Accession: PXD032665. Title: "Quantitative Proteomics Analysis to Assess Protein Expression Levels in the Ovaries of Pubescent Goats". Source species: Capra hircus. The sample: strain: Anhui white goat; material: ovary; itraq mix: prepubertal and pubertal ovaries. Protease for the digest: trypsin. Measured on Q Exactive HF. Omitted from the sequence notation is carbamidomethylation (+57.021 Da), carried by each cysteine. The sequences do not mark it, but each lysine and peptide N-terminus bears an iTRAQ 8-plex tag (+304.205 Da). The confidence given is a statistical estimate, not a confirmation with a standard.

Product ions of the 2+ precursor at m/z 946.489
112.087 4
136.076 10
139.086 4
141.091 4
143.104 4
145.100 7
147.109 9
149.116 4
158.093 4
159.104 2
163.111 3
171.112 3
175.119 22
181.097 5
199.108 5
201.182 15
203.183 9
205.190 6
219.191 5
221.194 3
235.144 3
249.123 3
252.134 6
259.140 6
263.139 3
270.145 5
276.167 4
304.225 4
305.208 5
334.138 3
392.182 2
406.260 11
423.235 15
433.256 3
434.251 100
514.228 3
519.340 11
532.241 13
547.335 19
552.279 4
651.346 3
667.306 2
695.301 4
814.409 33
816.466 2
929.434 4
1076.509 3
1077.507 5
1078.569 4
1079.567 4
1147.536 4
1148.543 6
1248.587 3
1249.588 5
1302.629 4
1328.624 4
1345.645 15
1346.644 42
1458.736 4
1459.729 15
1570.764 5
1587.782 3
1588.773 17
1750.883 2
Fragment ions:
175.12,y1 +R
276.17,y2 +T
423.24,y3 +F
552.28,y4 +E
651.35,y5 +V
814.41,y6 +Y
929.43,y7 +D
1076.51,y8 +F
1147.54,y9 +A
1248.59,y10 +T
1345.65,y11 +P
1458.74,y12 +L
434.25,b1 +E
547.34,b2 +L
816.47,b5 +PTA
1078.57,b7 +FD
158.09,y1-NH3
259.14,y2-NH3
1328.62,y11-NH3
406.26,a1
519.34,a2
171.11,internal PT-CO
181.10,internal PT-H2O
199.11,internal PT
235.14,internal YV-CO
249.12,internal FT
252.13,internal PTA-H2O
263.14,internal YV
270.15,internal PTA
334.14,internal AFD
392.18,internal YVE
532.24,internal PTAFD
695.30,internal PTAFDY
112.09,Imm-R-NH3
136.08,Imm-Y
1079.57,b7 13C
Leading candidate: ELPTAFDYVEFTR
How sure: firm, 99%
Chemical formula: C81[13C]7H130N19[15N]O26; Explained intensity: 64%; Backbone bonds with an ion: 12 of 12; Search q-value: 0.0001